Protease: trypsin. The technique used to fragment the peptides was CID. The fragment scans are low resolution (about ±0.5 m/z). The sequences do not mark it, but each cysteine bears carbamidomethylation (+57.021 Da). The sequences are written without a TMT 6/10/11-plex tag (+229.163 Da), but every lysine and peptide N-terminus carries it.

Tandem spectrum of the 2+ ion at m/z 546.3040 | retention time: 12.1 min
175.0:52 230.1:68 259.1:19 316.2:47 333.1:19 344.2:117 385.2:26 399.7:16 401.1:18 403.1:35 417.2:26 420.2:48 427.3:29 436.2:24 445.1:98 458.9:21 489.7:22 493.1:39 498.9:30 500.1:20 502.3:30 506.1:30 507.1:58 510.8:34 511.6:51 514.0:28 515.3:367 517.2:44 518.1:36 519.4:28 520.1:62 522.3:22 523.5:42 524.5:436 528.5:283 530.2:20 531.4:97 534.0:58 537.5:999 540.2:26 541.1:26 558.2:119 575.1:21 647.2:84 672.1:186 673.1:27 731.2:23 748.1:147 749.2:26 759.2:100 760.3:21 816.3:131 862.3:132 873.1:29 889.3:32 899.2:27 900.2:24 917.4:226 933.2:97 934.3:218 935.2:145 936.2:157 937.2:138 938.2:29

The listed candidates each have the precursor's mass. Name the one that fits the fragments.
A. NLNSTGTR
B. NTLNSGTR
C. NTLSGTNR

Final answer: B, NTLNSGTR.

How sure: 99%
Marked peaks:
m/z 175.0: y1
m/z 344.2: b1
m/z 403.1: y4-17
m/z 417.2: a2
m/z 420.2: y4
m/z 445.1: b2
m/z 517.2: y5-17
m/z 530.2: a3
m/z 534.0: y5
m/z 537.5: prec-18(2+)
m/z 540.2: b3-18
m/z 558.2: b3
m/z 647.2: y6
m/z 672.1: b4
m/z 673.1: b4 M+1
m/z 731.2: y7-17
m/z 748.1: y7
m/z 749.2: y7 M+1
m/z 759.2: b5
m/z 760.3: b5 M+1
m/z 816.3: b6
m/z 889.3: a7
m/z 917.4: b7